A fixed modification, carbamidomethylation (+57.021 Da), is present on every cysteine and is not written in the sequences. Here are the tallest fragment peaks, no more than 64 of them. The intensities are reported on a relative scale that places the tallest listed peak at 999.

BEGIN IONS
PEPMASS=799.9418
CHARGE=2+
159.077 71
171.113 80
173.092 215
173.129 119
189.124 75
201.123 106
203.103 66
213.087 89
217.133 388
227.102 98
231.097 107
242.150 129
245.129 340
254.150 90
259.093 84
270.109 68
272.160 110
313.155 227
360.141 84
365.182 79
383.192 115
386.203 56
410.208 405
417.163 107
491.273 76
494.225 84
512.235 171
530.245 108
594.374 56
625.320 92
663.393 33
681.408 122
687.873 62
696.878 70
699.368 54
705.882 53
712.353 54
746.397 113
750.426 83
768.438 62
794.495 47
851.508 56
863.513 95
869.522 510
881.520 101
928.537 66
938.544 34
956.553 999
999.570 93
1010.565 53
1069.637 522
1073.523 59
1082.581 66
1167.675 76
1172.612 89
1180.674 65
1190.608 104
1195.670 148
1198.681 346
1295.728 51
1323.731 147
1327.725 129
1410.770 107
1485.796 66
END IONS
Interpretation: LGTEEISPRVLQSLG
Confidence in the match: high
Molecular formula: C69H119N19O24; Calculated monoisotopic mass: 1597.8675 Da; Bond coverage: 11 of 14; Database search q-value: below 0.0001; Species: Mus musculus; Observed mass: 1597.869 Da
Interpreted peaks:
| m/z | ion |
|---|---|
| 189.124 | y2 |
| 869.522 | y8 |
| 956.553 | y9 |
| 1069.637 | y10 |
| 1198.681 | y11 |
| 1327.725 | y12 |
| 1485.796 | y14 |
| 171.113 | b2 |
| 272.160 | b3 |
| 530.245 | b5 |
| 1082.581 | b10 |
| 1195.670 | b11 |
| 1323.731 | b12 |
| 1410.770 | b13 |
| 705.882 | b13^2+ |
| 386.203 | y4-H2O |
| 851.508 | y8-H2O |
| 938.544 | y9-H2O |
| 1180.674 | y11-H2O |
| 254.150 | b3-H2O |
| 383.192 | b4-H2O |
| 512.235 | b5-H2O |
| 625.320 | b6-H2O |
| 712.353 | b7-H2O |
| 696.878 | b13-H2O^2+ |
| 1167.675 | a11 |
| 1295.728 | a12 |
| 159.077 | int. GT |
| 173.129 | int. IS-CO |
| 201.123 | int. IS |
| 203.103 | int. TE-CO |
| 213.087 | int. TE-H2O |
| 231.097 | int. TE |
| 242.150 | int. LQ |
| 259.093 | int. EE |
| 360.141 | int. TEE |
| 417.163 | int. GTEE |
| 594.374 | int. PRVLQ |
| 681.408 | int. PRVLQS |

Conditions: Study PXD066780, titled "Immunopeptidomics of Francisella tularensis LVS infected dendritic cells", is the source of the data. The analysis was done without digesting the sample with a protease. Instrument = Q Exactive.